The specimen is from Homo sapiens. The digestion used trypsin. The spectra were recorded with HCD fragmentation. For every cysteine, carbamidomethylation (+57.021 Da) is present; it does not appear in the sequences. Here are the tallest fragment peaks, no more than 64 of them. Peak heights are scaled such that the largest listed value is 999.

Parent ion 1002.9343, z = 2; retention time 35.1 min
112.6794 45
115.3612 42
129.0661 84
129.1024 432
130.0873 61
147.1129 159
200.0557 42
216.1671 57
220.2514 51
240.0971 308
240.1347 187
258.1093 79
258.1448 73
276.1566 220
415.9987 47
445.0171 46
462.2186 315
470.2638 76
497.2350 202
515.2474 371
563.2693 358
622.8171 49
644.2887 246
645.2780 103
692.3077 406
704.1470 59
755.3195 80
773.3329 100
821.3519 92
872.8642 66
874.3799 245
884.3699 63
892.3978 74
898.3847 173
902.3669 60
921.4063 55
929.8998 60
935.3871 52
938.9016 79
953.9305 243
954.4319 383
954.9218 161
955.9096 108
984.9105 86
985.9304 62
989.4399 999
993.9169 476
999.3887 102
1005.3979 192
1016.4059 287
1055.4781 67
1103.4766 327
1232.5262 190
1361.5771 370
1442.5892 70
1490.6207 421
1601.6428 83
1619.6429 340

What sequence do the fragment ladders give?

Precursor m/z = 1002.9343, charge = 2+, neutral mass = 2003.854 Da.

y ions, from the C-terminus, starting at water plus a proton (19.018):
y1 147.1129: +128.0951 = K
y2 276.1566: +129.0437 = E
y 462.2186: +186.0620 = possibly W, or A + D, or E + G
y 563.2693: +101.0507 = T
y 692.3077: +129.0384 = E
y 821.3519: +129.0442 = E
y 892.3978: +71.0459 = A
y 989.4399: +97.0421 = P
y 1103.4766: +114.0367 = N
y 1232.5262: +129.0496 = E
y 1361.5771: +129.0509 = E
y 1490.6207: +129.0436 = E
MH+ - last y ion: 514.24 = a gap of unknown composition

Beginning at a proton (1.007), read the b ions from the N-terminus:
b 515.2474: +514.2401 = a gap of unknown composition
b 644.2887: +129.0413 = E
b 773.3329: +129.0442 = E
b 1442.5892: +669.2563 = a gap of unknown composition

Together the steps give <514.2401>EEENPAEET<186.0620>EK, with each open stretch written as its mass.

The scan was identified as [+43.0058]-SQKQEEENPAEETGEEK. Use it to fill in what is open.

Gap 514.2401 -> [+43.0058]-SQKQ (514.250)
Gap 186.0620 -> GE (186.064)
Total: 2003.856 Da calculated, 2003.854 Da from the precursor.

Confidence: 0.99
Annotation:
y1-H2O 129.1024
y1-NH3 130.0873
y1 147.1129
internal-QE-H2O 240.0971
internal-QE 258.1093
y2-H2O 258.1448
y2 276.1566
y4 462.2186
b4 515.2474
y5 563.2693
b5 644.2887
y6 692.3077
b6-H2O 755.3195
b6 773.3329
y7 821.3519
y8-H2O 874.3799
b7-H2O 884.3699
y8 892.3978
b16++ 929.8998
y9 989.4399
precursor-H2O++ 993.9169
b8-NH3 999.3887
y10 1103.4766
y11 1232.5262
y12 1361.5771
b12 1442.5892
y13 1490.6207
y14-NH3 1601.6428